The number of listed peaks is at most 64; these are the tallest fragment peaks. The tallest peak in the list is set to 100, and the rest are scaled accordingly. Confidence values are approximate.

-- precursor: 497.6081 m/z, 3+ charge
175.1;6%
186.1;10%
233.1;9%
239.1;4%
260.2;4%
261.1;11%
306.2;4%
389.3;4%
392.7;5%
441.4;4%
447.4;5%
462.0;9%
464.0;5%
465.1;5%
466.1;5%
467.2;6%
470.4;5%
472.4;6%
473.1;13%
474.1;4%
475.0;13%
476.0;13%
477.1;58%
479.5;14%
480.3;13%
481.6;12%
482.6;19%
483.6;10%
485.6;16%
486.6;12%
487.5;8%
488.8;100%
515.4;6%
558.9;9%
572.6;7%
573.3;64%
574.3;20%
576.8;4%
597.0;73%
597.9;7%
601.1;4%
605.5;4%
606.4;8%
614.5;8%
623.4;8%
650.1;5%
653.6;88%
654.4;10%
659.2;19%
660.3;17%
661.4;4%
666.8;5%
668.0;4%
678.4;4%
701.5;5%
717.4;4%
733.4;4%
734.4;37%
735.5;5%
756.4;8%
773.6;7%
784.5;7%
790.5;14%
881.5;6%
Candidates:
1. [+57.0215]-KIYTNLKPWDR - 0.50
2. K[+57.0215]IYTNLKPWDR - 0.40
Positional isomers that this scan does not fully resolve.
From protein: Acetyl-coenzyme A carboxylase carboxyl transferase subunit alpha (accA, A6QHN4); Residues: 46-56; Organism: Staphylococcus aureus
Fragment ions (top candidate):
m/z 175.1: y1
m/z 186.1: b1
m/z 515.4: y8(2+)
m/z 573.3: y4
m/z 574.3: y4 M+1
m/z 597.0: y9(2+)
m/z 653.6: y10(2+)
m/z 659.2: b10(2+)
m/z 701.5: y5
m/z 790.5: b6

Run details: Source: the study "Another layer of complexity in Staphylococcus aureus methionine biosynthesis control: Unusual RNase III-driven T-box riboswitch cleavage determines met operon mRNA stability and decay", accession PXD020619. Biological source: Staphylococcus aureus subsp. aureus str. Newman. Experimental condition: strain: Newman; material: cells; medium: chemically defined medium without methionine; treatment: methionine addition after methionine deprivation; dose: 10 mM methionine; time: 60 min after methionine addition; method: Orbitrap Elite, label-free. Enzymatic digestion was performed using trypsin. Fragmented by CID. Low-resolution MS/MS; allow 0.5 m/z on fragment masses.